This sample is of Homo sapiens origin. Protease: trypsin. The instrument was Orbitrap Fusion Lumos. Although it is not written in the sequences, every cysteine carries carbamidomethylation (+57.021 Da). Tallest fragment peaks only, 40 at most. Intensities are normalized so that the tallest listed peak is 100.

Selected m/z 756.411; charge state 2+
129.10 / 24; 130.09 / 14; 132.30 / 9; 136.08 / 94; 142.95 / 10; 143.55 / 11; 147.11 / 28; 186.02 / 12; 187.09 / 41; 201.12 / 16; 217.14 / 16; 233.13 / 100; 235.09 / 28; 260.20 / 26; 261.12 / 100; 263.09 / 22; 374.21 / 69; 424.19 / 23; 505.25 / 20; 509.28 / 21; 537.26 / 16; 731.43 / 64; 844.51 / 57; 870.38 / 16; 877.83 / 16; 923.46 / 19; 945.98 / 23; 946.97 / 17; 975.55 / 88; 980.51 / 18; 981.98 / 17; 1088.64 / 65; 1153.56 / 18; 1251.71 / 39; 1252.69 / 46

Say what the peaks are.
a2 233.13
b2 261.12
imm(Y) 136.08
y9 975.55
int. PYL 374.21
y10 1088.64
y7 731.43
y8 844.51
y11 1251.71
y1 147.11
y2 260.20
y1-H2O 129.10
b3 424.19
a4 509.28
int. PYLM 505.25
b10 1153.56
b4 537.26
int. SL 201.12
y1-NH3 130.09

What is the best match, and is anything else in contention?
YPYLMLGDSLVLK - 99%

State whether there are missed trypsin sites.
Zero missed sites.

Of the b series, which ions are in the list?
b2, b3, b4 and b10.

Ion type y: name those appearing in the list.
y1, y2, y7, y8, y9, y10 and y11.

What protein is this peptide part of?
Protein O-glucosyltransferase 3 (POGLUT3, Q7Z4H8), residues 382 to 394.